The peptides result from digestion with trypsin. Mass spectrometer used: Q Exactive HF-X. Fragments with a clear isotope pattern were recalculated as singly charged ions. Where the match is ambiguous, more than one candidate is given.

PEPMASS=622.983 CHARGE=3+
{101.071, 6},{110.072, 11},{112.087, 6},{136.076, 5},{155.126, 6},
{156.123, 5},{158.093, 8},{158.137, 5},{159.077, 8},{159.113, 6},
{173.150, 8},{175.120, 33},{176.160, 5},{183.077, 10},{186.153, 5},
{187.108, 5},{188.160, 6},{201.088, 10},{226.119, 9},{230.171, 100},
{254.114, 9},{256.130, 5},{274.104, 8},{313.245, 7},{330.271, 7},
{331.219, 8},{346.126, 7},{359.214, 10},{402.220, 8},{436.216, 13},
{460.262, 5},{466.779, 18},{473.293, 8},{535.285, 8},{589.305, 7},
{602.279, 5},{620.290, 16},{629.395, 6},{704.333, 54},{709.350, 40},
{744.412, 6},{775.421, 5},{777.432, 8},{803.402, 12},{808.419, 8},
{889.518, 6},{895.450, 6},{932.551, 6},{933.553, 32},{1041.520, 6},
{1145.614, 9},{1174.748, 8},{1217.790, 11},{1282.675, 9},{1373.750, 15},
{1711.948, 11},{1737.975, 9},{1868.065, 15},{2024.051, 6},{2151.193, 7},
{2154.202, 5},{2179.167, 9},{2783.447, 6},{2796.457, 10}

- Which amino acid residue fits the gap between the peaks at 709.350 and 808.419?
  The gap is 99.069, which matches valine (V), residue mass 99.068.

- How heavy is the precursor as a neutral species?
  1865.927 Da, found by subtracting 1.00728 from the m/z and multiplying the difference by 3.

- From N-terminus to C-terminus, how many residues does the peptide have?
  It contains 17 residues.

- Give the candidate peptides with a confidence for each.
  [Acetyl]-ASADK[TMT6plex]NGGSVSSVSSSR (very high)

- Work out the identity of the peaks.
  230.171 (cleaved tag), 709.350 (y7), 175.120 (y1), 436.216 (y4), 803.402 (b15^2+), 183.077 (b2-18), 201.088 (b2), 254.114 (b3-18), 274.104 (internal SAD), 808.419 (y8), 535.285 (y5), 158.093 (y1-17), 744.412 (b5), 895.450 (y9), 112.087 (imm R-17), 1041.520 (b9-18)

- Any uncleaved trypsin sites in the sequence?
  After K5; 1 in total.

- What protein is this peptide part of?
  Inactive rhomboid protein 2 (RHBDF2, Q6PJF5), residues 2 to 18.